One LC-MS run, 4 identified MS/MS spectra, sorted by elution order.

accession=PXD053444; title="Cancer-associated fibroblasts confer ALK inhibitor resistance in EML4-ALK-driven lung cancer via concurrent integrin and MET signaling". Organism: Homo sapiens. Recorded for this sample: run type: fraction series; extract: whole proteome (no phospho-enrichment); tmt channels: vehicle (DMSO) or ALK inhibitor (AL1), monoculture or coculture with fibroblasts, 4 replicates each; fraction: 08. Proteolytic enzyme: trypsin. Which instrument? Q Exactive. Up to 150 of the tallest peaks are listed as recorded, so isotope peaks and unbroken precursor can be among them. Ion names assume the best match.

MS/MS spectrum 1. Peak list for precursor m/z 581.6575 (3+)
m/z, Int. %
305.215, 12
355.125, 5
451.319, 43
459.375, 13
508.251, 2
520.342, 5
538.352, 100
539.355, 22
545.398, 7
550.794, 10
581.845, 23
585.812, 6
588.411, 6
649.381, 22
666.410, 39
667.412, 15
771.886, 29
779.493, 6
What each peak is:
m/z 305.22: whole tag
m/z 451.32: y1
m/z 520.34: y2-H2O
m/z 538.35: y2
m/z 539.36: y2 isotope
m/z 649.38: y3-NH3
m/z 666.41: y3
m/z 667.41: y3 isotope
m/z 779.49: y4
Leading candidate: [+304.2071]-DC[+57.0215]DGLVLQSK[+304.2071]
Estimated confidence: fairly high, 90%

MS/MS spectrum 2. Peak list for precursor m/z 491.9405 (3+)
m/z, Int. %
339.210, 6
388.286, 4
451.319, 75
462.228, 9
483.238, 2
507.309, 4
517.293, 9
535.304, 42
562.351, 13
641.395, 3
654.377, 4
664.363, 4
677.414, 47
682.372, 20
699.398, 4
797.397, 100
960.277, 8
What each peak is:
m/z 339.21: y3++
m/z 451.32: y1
m/z 507.31: a2
m/z 517.29: b2-H2O
m/z 535.30: b2
m/z 562.35: y2-H2O
m/z 654.38: a3
m/z 664.36: b3-H2O
m/z 677.41: y3
m/z 682.37: b3
m/z 797.40: b4
Leading candidate: [+304.2071]-ETFDPEK[+304.2071]
Estimated confidence: fairly high, 95%

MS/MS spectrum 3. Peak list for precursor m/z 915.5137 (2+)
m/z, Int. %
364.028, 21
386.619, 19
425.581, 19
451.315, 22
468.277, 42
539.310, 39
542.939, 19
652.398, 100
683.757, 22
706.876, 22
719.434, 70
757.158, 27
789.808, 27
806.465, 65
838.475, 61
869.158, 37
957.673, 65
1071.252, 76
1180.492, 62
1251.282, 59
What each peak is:
m/z 451.32: y1
m/z 468.28: b1
m/z 539.31: b2
m/z 652.40: b3
m/z 719.43: y4
m/z 806.47: y5
m/z 838.48: b4
Leading candidate: [+304.2071]-YALWWSPNGK[+304.2071]
Estimated confidence: high, 99%

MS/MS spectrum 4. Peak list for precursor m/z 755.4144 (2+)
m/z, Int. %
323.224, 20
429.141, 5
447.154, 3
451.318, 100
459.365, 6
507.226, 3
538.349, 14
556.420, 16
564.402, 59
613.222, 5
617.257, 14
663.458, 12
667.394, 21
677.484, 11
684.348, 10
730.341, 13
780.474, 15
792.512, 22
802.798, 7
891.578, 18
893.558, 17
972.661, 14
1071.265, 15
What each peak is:
m/z 429.14: b4-H2O
m/z 447.15: b4
m/z 451.32: y1
m/z 538.35: y2
m/z 617.26: b6
m/z 667.39: y3
m/z 730.34: b7
m/z 780.47: y4
m/z 893.56: y5
Leading candidate: [+42.0106]-MESGAVLLESK[+304.2071]
Estimated confidence: high, 99%